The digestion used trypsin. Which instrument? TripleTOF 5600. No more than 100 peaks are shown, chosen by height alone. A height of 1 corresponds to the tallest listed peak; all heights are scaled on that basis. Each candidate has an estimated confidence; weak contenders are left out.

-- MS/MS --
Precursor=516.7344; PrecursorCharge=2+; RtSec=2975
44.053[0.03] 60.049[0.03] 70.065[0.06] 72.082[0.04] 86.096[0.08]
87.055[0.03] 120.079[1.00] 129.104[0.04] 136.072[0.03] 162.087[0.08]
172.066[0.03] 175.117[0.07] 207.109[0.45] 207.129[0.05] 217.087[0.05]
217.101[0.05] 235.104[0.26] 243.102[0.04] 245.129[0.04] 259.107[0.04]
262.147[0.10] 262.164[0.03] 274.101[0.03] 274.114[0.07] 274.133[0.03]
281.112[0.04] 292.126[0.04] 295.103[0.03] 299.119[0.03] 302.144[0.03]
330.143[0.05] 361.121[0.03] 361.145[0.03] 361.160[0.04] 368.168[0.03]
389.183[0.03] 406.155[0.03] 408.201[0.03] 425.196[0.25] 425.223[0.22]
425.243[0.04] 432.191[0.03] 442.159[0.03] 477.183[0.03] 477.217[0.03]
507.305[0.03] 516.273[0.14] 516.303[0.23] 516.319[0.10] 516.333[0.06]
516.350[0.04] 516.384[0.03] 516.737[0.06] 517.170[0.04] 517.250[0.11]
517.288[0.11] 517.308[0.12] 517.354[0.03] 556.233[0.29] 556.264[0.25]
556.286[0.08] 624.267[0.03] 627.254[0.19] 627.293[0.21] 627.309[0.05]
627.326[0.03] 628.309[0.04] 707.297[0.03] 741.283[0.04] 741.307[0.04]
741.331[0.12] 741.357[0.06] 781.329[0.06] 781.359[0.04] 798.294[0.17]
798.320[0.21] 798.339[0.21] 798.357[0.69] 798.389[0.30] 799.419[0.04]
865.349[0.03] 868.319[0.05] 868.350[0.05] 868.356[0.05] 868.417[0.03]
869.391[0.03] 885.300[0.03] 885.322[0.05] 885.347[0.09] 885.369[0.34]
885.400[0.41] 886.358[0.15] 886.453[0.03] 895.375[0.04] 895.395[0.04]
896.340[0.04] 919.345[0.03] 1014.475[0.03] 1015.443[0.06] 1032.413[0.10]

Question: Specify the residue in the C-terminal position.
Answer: R, that is, arginine.

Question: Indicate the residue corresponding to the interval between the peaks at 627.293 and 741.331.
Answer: The gap is 114.038, which matches asparagine (N), residue mass 114.043.

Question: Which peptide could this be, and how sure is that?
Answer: {"FSGNAMYSR": "confident"}

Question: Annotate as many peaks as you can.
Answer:
- imm. N, 87.055
- imm. F, 120.079
- y1, 175.117
- a2, 207.109
- b2-H2O, 217.101
- b2, 235.104
- y2-NH3, 245.129
- internal SGN, 259.107
- y2, 262.147
- b3-H2O, 274.114
- b3, 292.126
- internal SGNA, 330.143
- y3-NH3, 408.201
- y3, 425.223
- b5, 477.217
- prec++, 516.737
- y4, 556.264
- y5, 627.293
- y6, 741.331
- y7-NH3, 781.329
- y7, 798.357
- y8-NH3, 868.356
- y8, 885.400

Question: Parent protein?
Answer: lipoate--protein ligase (Lreu_1677, A5VM42, Limosilactobacillus reuteri), residues 133 to 141.